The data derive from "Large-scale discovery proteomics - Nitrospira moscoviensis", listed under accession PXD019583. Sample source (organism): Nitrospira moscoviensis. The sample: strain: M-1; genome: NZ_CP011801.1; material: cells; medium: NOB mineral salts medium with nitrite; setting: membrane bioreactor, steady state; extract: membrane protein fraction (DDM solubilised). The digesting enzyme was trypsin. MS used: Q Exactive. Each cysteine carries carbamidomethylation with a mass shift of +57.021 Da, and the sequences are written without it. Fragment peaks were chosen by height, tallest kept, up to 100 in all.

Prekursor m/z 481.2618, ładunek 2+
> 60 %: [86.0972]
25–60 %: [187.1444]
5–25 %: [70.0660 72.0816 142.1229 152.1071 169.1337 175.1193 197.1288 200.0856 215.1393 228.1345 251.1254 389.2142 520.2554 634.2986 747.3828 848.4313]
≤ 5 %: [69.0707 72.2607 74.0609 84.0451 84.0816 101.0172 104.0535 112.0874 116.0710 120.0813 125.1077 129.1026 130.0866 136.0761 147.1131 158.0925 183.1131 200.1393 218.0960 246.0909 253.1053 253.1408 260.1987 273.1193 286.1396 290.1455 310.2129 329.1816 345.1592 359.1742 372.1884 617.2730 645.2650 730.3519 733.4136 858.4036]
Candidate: LTINMVDR
Assignment confidence: secure, 99%
Modified residues: none | Monoisotopic mass: 960.5063 Da | Matched intensity: 78% | Residues whose order the peaks leave open: none
Identified fragments:
- immonium V, 72.0816
- immonium T, 74.0609
- immonium L/I, 86.0972
- immonium M, 104.0535
- immonium R-NH3, 112.0874
- y1-NH3+, 158.0925
- y1+, 175.1193
- a2+, 187.1444
- b2-H2O+, 197.1288
- int. IN-CO, 200.1393
- b2+, 215.1393
- int. NM-CO, 218.0960
- int. IN, 228.1345
- int. NM, 246.0909
- y2-NH3+, 273.1193
- y2+, 290.1455
- b3-H2O+, 310.2129
- int. TIN, 329.1816
- int. NMV, 345.1592
- int. INM, 359.1742
- y3-NH3+, 372.1884
- y3+, 389.2142
- y4+, 520.2554
- y5-NH3+, 617.2730
- y5+, 634.2986
- y6-NH3+, 730.3519
- y6+, 747.3828
- y7+, 848.4313